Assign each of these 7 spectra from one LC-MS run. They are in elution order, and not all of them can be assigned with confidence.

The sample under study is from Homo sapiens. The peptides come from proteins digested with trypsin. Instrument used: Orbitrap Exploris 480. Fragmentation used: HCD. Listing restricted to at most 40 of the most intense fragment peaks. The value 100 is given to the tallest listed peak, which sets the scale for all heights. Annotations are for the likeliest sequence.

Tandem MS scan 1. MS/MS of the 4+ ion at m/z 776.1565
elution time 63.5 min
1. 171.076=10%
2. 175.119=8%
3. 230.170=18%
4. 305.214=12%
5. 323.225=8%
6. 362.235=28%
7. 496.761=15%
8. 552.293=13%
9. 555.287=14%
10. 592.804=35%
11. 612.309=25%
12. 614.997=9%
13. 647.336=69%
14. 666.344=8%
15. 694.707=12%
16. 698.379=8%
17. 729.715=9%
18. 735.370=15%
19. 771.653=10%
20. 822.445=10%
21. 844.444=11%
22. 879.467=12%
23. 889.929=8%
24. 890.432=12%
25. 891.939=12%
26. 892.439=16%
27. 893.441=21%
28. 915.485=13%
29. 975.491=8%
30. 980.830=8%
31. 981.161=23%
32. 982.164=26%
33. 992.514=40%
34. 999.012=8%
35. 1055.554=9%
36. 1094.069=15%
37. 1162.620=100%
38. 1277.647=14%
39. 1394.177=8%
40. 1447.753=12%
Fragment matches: 175.119 = y1, 305.214 = whole tag, 362.235 = b1, 496.761 = y10^2+, 555.287 = y5, 612.309 = y6, 771.653 = prec-H2O^4+, 822.445 = y8, 879.467 = y9, 975.491 = y10-NH3, 992.514 = y10, 1055.554 = b17^2+
Top candidate: [+304.2071]-GPVGPSGPP[+15.9949]GK[+304.2071]DGTSGHP[+15.9949]GPIGP[+15.9949]P[+15.9949]GPR
Assignment confidence: very low
Competing matches: -

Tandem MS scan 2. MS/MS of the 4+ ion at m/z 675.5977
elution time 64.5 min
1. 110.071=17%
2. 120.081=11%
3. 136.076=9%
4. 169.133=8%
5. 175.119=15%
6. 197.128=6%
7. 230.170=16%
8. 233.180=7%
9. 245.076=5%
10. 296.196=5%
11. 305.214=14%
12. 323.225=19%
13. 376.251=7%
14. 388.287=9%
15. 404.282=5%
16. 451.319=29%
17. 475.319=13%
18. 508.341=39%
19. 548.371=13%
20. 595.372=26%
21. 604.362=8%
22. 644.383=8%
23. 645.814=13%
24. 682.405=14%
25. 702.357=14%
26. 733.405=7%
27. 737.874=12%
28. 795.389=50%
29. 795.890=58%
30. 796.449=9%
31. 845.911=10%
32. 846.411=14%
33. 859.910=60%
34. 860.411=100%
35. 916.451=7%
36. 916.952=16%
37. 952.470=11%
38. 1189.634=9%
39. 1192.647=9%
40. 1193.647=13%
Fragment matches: 305.214 = whole tag, 451.319 = y1, 508.341 = y2, 595.372 = y3, 645.814 = b8^2+, 682.405 = y4, 702.357 = b9^2+, 737.874 = b10^2+, 795.389 = b11^2+, 795.890 = b11^2+ iso1, 796.449 = y5, 859.910 = b12^2+, 860.411 = b12^2+ iso1, 916.451 = b13^2+, 916.952 = b13^2+ iso1
Top candidate: [+304.2071]-Q[+0.9840]AQQERDELADEIANSSGK[+304.2071] selected as M+1
Assignment confidence: high
Competing matches: -
Calculated mass: 2697.3703 Da | Matched intensity: 65% | Backbone bonds with an ion: 11 of 18

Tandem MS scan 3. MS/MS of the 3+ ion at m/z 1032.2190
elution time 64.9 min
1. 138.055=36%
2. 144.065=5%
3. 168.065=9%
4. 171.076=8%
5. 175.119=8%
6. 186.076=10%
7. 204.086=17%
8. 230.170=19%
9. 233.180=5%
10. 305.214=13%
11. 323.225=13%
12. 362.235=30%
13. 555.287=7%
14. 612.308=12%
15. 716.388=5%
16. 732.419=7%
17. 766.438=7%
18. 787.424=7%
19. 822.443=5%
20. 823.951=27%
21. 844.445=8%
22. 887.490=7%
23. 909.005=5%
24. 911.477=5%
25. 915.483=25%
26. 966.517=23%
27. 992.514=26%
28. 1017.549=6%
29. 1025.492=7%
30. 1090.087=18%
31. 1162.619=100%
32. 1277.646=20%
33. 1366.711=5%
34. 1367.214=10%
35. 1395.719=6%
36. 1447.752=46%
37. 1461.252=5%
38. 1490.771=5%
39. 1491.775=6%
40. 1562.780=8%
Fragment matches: none
Top candidate: unassigned

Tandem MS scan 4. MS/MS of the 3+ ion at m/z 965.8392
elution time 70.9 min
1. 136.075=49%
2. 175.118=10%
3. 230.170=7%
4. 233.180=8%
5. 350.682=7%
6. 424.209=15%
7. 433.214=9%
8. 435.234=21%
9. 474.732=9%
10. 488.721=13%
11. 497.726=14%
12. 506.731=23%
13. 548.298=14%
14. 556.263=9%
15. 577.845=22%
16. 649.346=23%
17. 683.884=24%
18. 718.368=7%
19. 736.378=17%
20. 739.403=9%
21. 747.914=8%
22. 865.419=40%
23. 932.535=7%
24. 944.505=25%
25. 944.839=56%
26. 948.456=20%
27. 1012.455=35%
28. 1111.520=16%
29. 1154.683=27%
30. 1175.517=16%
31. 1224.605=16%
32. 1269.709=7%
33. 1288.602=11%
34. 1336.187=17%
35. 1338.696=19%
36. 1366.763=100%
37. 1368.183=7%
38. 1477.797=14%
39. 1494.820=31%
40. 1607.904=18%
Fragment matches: none
Top candidate: no reliable match

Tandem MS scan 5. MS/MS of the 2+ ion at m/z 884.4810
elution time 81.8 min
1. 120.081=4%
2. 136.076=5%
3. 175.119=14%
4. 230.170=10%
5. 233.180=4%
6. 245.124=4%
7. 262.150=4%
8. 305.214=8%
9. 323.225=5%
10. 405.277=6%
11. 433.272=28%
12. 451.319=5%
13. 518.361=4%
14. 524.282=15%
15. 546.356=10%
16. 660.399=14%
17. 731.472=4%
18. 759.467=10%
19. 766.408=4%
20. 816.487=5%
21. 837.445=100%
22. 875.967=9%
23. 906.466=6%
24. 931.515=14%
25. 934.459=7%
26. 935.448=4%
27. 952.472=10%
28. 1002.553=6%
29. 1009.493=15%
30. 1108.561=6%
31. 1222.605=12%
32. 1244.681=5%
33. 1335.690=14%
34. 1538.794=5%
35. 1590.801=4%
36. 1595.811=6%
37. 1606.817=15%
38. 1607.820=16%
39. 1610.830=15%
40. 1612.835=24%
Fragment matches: 136.076 = imm. Y, 175.119 = y1, 245.124 = y2-NH3, 262.150 = y2, 305.214 = whole tag, 405.277 = a1, 433.272 = b1, 518.361 = a2, 524.282 = y4, 546.356 = b2, 660.399 = b3, 731.472 = a4, 759.467 = b4, 766.408 = y6, 816.487 = b5, 837.445 = y7, 875.967 = prec-NH3^2+, 931.515 = b6, 934.459 = y8-H2O, 935.448 = y8-NH3, 952.472 = y8, 1002.553 = b7, 1009.493 = y9, 1108.561 = y10, 1222.605 = y11, 1244.681 = b9, 1335.690 = y12
Top candidate: [+304.2071]-QINVGN[+0.9840]ALEYVSR
Assignment confidence: very high
Competing matches: -
Calculated mass: 1766.9488 Da | Matched intensity: 74% | Backbone bonds with an ion: 10 of 12 | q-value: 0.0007

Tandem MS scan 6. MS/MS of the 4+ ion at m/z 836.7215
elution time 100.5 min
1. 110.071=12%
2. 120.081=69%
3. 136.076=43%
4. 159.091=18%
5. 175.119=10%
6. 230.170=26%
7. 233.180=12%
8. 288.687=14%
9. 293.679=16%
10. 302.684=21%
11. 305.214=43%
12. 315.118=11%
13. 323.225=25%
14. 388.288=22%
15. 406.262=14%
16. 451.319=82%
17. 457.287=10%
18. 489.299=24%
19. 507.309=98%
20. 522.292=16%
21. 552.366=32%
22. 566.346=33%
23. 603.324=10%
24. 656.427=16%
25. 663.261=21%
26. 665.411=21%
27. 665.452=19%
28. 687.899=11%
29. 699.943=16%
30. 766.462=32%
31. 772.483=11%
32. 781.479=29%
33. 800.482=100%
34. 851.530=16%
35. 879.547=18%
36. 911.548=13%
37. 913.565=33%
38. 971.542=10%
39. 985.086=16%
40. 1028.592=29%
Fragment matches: 120.081 = imm. F, 136.076 = imm. Y, 305.214 = whole tag, 406.262 = b1, 451.319 = y1, 489.299 = b2-H2O, 507.309 = b2, 522.292 = internal PPVLD, 566.346 = y2, 656.427 = y6^2+, 665.411 = y3, 699.943 = y7^2+, 766.462 = y4, 772.483 = a5, 781.479 = y8^2+, 800.482 = b5, 879.547 = y5, 911.548 = y10^2+, 913.565 = b6, 985.086 = y11^2+, 1028.592 = b7
Top candidate: [+304.2071]-TTPPVLDSDGSFFLYSK[+304.2071]LTVDK[+304.2071] selected as M+1
Assignment confidence: very high
Competing matches: -
Calculated mass: 3341.8580 Da | Matched intensity: 70% | Backbone bonds with an ion: 15 of 21 | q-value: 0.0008

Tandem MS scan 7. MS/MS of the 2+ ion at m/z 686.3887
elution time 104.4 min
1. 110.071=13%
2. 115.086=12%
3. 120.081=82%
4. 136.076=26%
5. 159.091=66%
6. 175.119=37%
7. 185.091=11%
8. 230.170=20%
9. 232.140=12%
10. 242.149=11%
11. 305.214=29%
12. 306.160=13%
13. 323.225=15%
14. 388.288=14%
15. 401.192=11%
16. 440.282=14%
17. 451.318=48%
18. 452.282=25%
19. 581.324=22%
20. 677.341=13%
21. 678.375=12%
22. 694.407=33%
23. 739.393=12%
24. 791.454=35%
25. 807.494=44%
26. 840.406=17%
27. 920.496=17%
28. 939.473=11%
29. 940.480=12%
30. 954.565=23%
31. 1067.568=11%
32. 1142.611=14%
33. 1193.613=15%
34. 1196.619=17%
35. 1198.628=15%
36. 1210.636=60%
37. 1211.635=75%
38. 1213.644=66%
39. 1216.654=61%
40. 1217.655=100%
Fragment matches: 120.081 = imm. F, 159.091 = imm. W, 175.119 = y1, 232.140 = y2, 305.214 = whole tag, 401.192 = y3-NH3, 452.282 = b1, 581.324 = b2, 678.375 = y5, 694.407 = b3, 791.454 = y6, 807.494 = b4, 920.496 = y7, 954.565 = b5
Top candidate: [+304.2071]-FELLFWGR
Assignment confidence: very high
Competing matches: -
Calculated mass: 1370.7671 Da | Matched intensity: 39% | Backbone bonds with an ion: 7 of 7 | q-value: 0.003 | Cleavage: one end was not made by the enzyme